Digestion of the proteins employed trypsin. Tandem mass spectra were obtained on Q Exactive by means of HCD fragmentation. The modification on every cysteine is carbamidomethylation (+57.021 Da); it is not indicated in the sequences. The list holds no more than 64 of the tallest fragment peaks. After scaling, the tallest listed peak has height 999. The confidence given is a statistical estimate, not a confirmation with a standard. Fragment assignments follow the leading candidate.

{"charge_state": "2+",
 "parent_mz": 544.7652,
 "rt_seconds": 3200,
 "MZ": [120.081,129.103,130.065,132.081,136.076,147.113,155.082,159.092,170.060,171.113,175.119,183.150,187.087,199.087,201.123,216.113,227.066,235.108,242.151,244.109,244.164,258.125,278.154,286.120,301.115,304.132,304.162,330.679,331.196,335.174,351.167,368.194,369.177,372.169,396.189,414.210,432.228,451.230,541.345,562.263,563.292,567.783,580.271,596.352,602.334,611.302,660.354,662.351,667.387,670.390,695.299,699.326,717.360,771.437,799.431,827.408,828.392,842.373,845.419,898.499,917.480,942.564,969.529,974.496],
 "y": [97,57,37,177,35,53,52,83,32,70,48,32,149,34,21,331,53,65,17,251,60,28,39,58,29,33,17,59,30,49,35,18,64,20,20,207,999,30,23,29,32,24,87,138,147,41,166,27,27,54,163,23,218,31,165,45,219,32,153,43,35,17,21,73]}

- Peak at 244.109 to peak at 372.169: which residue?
  The distance between the peaks is 128.060, which fits the residue mass of glutamine (Q), 128.059.

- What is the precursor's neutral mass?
  Take the m/z, subtract 1.00728, multiply what remains by 2, and you get 1087.516 Da.

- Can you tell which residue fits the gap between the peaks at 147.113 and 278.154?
  The separation is 131.041, consistent with methionine (M) at residue mass 131.040.

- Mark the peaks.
  129.10 = y1-H2O | 147.11 = y1 | 155.08 = PG internal | 159.09 = Imm-W | 171.11 = GI internal | 216.11 = a2 | 244.11 = b2 | 278.15 = y2 | 286.12 = PGM internal | 301.12 = QDG internal | 335.17 = y3 | 372.17 = b3 | 414.21 = y8-H2O(2+) | 432.23 = y4 | 602.33 = y6 | 717.36 = y7 | 827.41 = y8-H2O | 828.39 = y8-NH3 | 845.42 = y8

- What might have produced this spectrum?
  GWQDGIPGMK [0.99]

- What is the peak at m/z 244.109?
  Ion b2 is the peak at m/z 244.109: the first 2 residues (GW), charge 1+.